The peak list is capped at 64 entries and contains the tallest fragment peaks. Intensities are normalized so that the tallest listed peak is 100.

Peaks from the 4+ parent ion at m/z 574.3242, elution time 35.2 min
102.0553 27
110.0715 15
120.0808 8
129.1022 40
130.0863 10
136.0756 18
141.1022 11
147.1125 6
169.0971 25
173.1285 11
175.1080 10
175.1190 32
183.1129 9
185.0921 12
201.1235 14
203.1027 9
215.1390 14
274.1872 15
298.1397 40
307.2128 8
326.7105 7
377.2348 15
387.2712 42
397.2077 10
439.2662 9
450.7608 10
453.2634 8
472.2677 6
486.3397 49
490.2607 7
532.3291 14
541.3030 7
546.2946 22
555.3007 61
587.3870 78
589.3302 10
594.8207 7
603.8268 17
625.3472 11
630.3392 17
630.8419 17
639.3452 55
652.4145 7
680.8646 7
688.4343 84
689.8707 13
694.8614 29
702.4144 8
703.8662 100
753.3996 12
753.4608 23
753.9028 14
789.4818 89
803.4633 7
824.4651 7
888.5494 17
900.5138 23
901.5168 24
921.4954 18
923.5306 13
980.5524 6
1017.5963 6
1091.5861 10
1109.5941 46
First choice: ELKREPAVGEPAEVTTTVLVR
P(correct): 99%
Chemical formula: C100H172N28O33 | Calculated mass: 2293.2642 Da | Explained intensity: 76% | Bond coverage: 14 of 20 | Protein: Intercellular adhesion molecule 1 (ICAM1, P05362) | Residues: 156-176 | Protein's organism: Homo sapiens | Measured neutral mass: 2293.268 Da | Residues the ladder does not order: E1-A7
Ions assigned: 175.1190 (y1 +R), 274.1872 (y2 +V), 387.2712 (y3 +L), 486.3397 (y4 +V), 587.3870 (y5 +T), 688.4343 (y6 +T), 789.4818 (y7 +T), 888.5494 (y8 +V), 1017.5963 (y9 +E), 824.4651 (b7), 923.5306 (b8 +V), 980.5524 (b9 +G), 1109.5941 (b10 +E), 555.3007 (b10^2), 603.8268 (b11^2 +P), 639.3452 (b12^2 +A), 703.8662 (b13^2 +E), 753.3996 (b14^2 +V), 453.2634 (b8-18^2), 1091.5861 (b10-18), 546.2946 (b10-18^2), 594.8207 (b11-18^2), 630.3392 (b12-18^2), 694.8614 (b13-18^2), 102.0553 (a1), 215.1390 (a2), 141.1022 (internal PA-28), 169.0971 (internal PA), 173.1285 (internal VT-28), 175.1080 (internal TT-28), 183.1129 (internal VT-18), 185.0921 (internal TT-18), 201.1235 (internal VT), 203.1027 (internal TT), 298.1397 (internal EPA), 397.2077 (internal EPAV), 630.8419 (b12-18^2 isotope), 753.9028 (b14^2 isotope)

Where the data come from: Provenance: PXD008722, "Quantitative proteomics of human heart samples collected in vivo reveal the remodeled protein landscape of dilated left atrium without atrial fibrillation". Organism: Homo sapiens. Sample details: material: right atrium biopsy; clinical group: mitral valve regurgitation; fraction: 7. Digestion enzyme: trypsin. Acquisition: HCD on Q Exactive.